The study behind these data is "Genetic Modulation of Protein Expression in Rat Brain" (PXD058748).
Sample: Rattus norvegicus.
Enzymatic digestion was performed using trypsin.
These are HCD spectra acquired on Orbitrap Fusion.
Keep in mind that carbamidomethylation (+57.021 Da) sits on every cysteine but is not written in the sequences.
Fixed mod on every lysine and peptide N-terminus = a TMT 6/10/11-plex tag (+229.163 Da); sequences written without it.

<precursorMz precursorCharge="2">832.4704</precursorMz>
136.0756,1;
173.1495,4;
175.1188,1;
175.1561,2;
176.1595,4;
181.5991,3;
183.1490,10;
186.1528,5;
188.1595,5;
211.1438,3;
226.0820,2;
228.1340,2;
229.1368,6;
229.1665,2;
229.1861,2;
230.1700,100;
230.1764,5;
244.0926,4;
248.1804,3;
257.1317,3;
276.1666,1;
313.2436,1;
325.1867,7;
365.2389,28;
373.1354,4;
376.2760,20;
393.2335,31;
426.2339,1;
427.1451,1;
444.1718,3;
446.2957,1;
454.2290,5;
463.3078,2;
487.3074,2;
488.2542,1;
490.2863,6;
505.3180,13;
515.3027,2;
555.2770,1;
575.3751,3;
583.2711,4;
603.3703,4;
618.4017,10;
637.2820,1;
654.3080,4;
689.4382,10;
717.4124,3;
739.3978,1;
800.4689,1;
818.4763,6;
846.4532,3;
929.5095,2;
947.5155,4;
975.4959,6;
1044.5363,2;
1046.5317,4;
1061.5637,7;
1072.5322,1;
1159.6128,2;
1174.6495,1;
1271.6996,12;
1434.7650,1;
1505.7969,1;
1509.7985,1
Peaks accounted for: y1 = 376.28 | y2 = 505.32 | y3 = 618.40 | y4 = 689.44 | y5 = 818.48 | y6 = 947.52 | y7 = 1061.56 | y8 = 1174.65 | y9 = 1271.70 | b1 = 393.23 | b2 = 490.29 | b3 = 603.37 | b4 = 717.41 | b5 = 846.45 | b6 = 975.50 | b7 = 1046.53 | b8 = 1159.61 | y2-H2O = 487.31 | y5-H2O = 800.47 | y6-H2O = 929.51 | y7-NH3 = 1044.54 | a1 = 365.24 | a3 = 575.38 | int(PI-CO) = 183.15 | int(PI) = 211.14 | int(NE-H2O) = 226.08 | int(IN) = 228.13 | int(NE) = 244.09 | int(PIN) = 325.19 | int(NEE) = 373.14 | int(NEEA) = 444.17 | int(PINE) = 454.23 | int(PINEE) = 583.27 | int(PINEEA) = 654.31 | imm(Y) = 136.08 | intact tag = 230.17
Candidates:
1) YPINEEALEK	99%
Modified residues: only the fixed ones
Formula: C70[13C]8H124N14[15N]2O23
Precursor error: +1.7 ppm
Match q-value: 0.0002
Taxon: Rattus norvegicus
Precursor neutral mass: 1662.926 Da
Order taken from the database: none